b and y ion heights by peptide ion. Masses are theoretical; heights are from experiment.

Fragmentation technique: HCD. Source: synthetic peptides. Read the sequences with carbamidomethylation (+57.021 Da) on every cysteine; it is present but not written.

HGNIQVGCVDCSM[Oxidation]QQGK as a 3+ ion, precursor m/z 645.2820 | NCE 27
204.134 <48>[y2] 275.640 <37>[b5++] 309.131 <12>[b3] 325.174 <28>[b6++] 332.193 <17>[y3] 353.685 <32>[b7++]
422.215 <27>[b4] 427.678 <18>[y7++] 460.251 <12>[y4] 485.192 <15>[y8++] 534.726 <16>[y9++] 550.273 <100>[b5]
607.287 <13>[y5] 614.741 <13>[y10++] 649.342 <76>[b6] 694.319 <28>[y6] 706.363 <44>[b7] 854.349 <40>[y7]
866.394 <64>[b8] 965.462 <24>[b9] 969.376 <85>[y8] 1068.445 <21>[y9] 1080.489 <14>[b10] 1228.475 <11>[y10]
1285.497 <22>[y11] 1474.587 <10>[b13]

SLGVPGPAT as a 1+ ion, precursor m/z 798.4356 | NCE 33
201.123 <4>[b2] 258.145 <12>[b3] 288.155 <23>[y3] 345.177 <10>[y4] 357.213 <2>[b4] 442.230 <100>[y5]
541.298 <2>[y6]

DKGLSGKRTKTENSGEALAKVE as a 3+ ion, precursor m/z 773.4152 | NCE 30
148.060 <14>[y1] 244.129 <8>[b2] 247.129 <22>[y2] 301.151 <3>[b3] 375.224 <19>[y3] 414.235 <6>[b4]
446.261 <8>[y4] 536.317 <6>[b10++] 630.382 <3>[y6] 651.362 <8>[b12++] 751.900 <6>[b14++] 780.410 <6>[b15++]
844.932 <14>[b16++] 880.450 <50>[b17++] 909.489 <6>[y17++] 936.992 <53>[b18++] 953.005 <11>[y18++] 972.511 <100>[b19++]
1036.558 <19>[b20++] 1038.058 <17>[y20++]

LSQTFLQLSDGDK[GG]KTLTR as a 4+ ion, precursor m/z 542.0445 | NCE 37
175.119 <16>[y1] 201.123 <33>[b2] 276.167 <8>[y2] 329.182 <12>[b3] 412.218 <19>[y10+++] 430.230 <17>[b4]
430.769 <25>[y6++] 488.283 <17>[y7++] 490.298 <14>[y4] 516.793 <64>[y8++] 559.293 <36>[b14+++] 574.307 <37>[y9++]
577.298 <22>[b5] 617.823 <100>[y10++] 674.365 <48>[y11++] 690.382 <9>[b6] 818.441 <7>[b7] 860.531 <28>[y6]
975.558 <11>[y7] 1032.580 <20>[y8] 1147.607 <12>[y9] 1234.639 <16>[y10]

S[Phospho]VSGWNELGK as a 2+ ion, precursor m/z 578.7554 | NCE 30
147.113 <31>[y1] 204.134 <71>[y2] 267.074 <17>[b2] 317.218 <30>[y3] 354.106 <9>[b3] 445.722 <9>[y8++]
446.261 <8>[y4] 560.304 <58>[y5] 746.383 <29>[y6] 803.405 <47>[y7] 890.437 <100>[y8]

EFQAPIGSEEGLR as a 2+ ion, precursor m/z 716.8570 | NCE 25
175.119 <2>[y1] 277.118 <4>[b2] 345.224 <3>[y3] 405.177 <28>[b3] 474.267 <2>[y4] 476.214 <20>[b4]
479.254 <30>[y9++] 514.772 <9>[y10++] 573.267 <1>[b5] 578.801 <5>[y11++] 603.310 <3>[y5] 686.351 <1>[b6]
690.342 <4>[y6] 747.363 <21>[y7] 860.447 <4>[y8] 957.500 <100>[y9] 1028.537 <22>[y10] 1156.596 <4>[y11]

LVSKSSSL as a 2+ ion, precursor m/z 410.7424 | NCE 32
132.102 <14>[y1] 213.160 <16>[b2] 219.134 <18>[y2] 306.166 <2>[y3] 393.198 <4>[y4] 515.319 <2>[b5]
521.293 <13>[y5] 608.325 <100>[y6] 689.383 <7>[b7] 707.393 <23>[y7]

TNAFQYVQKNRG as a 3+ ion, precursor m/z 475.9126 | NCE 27
216.098 <36>[b2] 232.140 <1>[y2] 287.135 <9>[b3] 301.672 <2>[y5++] 346.183 <7>[y3] 351.206 <3>[y6++]
432.738 <17>[y7++] 474.278 <10>[y4] 496.767 <42>[y8++] 562.262 <3>[b5] 570.301 <55>[y9++] 602.337 <20>[y5]
605.820 <100>[y10++] 662.841 <30>[y11++] 701.405 <13>[y6] 725.325 <1>[b6] 864.469 <14>[y7] 992.527 <5>[y8]
1139.596 <1>[y9]